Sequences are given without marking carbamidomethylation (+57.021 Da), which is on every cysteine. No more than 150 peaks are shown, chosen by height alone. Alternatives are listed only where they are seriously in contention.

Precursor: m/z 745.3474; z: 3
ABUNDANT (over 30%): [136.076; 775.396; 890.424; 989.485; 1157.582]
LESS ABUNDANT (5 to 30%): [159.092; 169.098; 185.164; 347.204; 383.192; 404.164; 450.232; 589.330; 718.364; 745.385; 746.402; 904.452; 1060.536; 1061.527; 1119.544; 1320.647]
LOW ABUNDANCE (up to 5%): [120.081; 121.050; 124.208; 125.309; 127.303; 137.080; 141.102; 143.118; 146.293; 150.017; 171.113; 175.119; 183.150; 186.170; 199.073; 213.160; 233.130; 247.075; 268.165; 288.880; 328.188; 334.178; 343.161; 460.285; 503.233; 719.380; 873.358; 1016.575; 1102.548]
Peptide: LVDPDGEM(ox)LEQSWEEIATR (prob. 99%)
Monoisotopic mass: 2233.0209 Da | Matched intensity: 18% | Bond coverage: 10 of 18 | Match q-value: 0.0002 | Organism: Trichoplusia ni | Measured neutral mass: 2233.020 Da | Order not shown by the fragments: L1-V2, P4-M8, L9-E10, Q11-S12, A17-T18
Assigned peaks:
ion	m/z
imm. W	159.09
y1+	175.12
a2+	185.16
a2+ 13C	186.17
b2+	213.16
b3+	328.19
y3+	347.20
y4+	460.29
y5+	589.33
y6+	718.36
b8+	873.36
y7+	904.45
y9+	1119.54

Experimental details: The study's record names Spodoptera frugiperda and Trichoplusia ni. Experimental condition: strain: High Five; material: cells; extract: tryptic peptides, high pH reversed-phase prefractionated; method: MaxQuant Andromeda peak list, HCD FTMS. Digestion protease: trypsin. Fragment m/z values are singly charged equivalents where a charge could be assigned, and as recorded otherwise.